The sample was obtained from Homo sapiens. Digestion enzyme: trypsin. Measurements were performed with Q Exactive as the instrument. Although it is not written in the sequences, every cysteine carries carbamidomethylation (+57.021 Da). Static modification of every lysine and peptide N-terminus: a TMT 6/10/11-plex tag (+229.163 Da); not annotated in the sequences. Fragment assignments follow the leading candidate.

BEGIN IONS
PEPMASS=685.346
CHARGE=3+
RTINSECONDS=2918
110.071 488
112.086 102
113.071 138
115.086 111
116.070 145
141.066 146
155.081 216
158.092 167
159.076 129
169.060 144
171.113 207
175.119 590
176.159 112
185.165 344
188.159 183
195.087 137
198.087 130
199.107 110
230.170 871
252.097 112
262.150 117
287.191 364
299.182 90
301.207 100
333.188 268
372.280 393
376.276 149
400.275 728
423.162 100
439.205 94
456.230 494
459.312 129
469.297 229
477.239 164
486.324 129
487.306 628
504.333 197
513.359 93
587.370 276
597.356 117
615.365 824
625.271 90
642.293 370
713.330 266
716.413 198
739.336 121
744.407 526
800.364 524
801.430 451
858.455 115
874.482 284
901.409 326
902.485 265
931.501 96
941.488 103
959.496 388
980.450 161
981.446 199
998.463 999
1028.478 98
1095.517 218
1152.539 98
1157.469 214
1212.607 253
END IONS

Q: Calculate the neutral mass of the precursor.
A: M = (m/z − 1.00728) × 3 = 2053.016 Da.

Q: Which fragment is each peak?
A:
175.119 y1 +R
262.150 y2 +S
456.230 y4 +GH
642.293 y6 +GE
713.330 y7 +A
800.364 y8 +S
901.409 y9 +T
998.463 y10 +P
1095.517 y11 +P
1152.539 y12 +G
287.191 b1 +G
400.275 b2 +L
487.306 b3 +S
615.365 b4 +Q
744.407 b5 +E
801.430 b6 +G
902.485 b7 +T
959.496 b8 +G
158.092 y1-NH3
439.205 y4-NH3
625.271 y6-NH3
980.450 y10-H2O
981.446 y10-NH3
469.297 b3-H2O
597.356 b4-H2O
941.488 b8-H2O
372.280 a2
459.312 a3
587.370 a4
716.413 a5
874.482 a7
931.501 a8
141.066 int GT-H2O
155.081 int GP
159.076 int GT
171.113 int PT-CO
195.087 int GH
199.107 int PT
110.071 immonium H
112.086 immonium R-NH3
230.170 whole tag

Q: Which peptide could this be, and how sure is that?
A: {"GLSQEGTGPPTSAGEGHSR": "90%"}

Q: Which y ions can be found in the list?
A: y1, y2, y4, y6, y7, y8, y9, y10, y11 and y12.